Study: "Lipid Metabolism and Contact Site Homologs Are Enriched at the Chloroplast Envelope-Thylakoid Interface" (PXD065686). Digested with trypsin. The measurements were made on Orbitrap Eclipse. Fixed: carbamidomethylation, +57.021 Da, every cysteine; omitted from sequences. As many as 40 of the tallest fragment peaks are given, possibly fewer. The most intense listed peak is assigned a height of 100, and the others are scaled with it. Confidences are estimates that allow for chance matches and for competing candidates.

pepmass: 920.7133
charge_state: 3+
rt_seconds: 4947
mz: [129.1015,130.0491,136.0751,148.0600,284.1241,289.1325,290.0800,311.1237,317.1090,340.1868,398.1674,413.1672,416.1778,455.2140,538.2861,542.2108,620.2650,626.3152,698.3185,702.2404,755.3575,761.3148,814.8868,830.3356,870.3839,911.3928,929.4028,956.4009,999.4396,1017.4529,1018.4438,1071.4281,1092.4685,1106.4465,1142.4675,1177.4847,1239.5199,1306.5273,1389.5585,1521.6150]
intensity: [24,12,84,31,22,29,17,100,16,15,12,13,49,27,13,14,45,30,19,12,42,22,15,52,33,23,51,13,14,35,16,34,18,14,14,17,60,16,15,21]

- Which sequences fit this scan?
  VGSGDPLEDFCETNPADEECKVYE
Certainty: very high, 99%
Runners-up: none in contention

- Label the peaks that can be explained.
  129.1015 -> a2; 130.0491 -> y1-H2O; 136.0751 -> Y immonium; 148.0600 -> y1; 284.1241 -> int(PAD); 289.1325 -> int(CK); 290.0800 -> int(CE); 311.1237 -> y2; 317.1090 -> int(GSGD); 340.1868 -> int(PLE); 398.1674 -> b5-H2O; 413.1672 -> int(PADE); 416.1778 -> b5; 455.2140 -> int(DPLE); 538.2861 -> y4; 542.2108 -> int(PADEE); 620.2650 -> y10++; 626.3152 -> b7; 698.3185 -> y5; 702.2404 -> int(PADEEC); 755.3575 -> b8; 870.3839 -> b9; 956.4009 -> y7; 999.4396 -> b10-H2O; 1017.4529 -> b10; 1071.4281 -> y8; 1142.4675 -> y9; 1177.4847 -> b11; 1239.5199 -> y10; 1306.5273 -> b12; 1389.5585 -> b13-H2O; 1521.6150 -> b14

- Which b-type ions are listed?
  b5, b7, b8, b9, b10, b11, b12 and b14.

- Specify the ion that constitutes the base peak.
  Peak at m/z 311.1237, assigned y2: the last 2 residues (YE), charge 1+.

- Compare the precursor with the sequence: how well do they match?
  The calculated value is m/z 920.7144, and the resulting error is -1.2 ppm.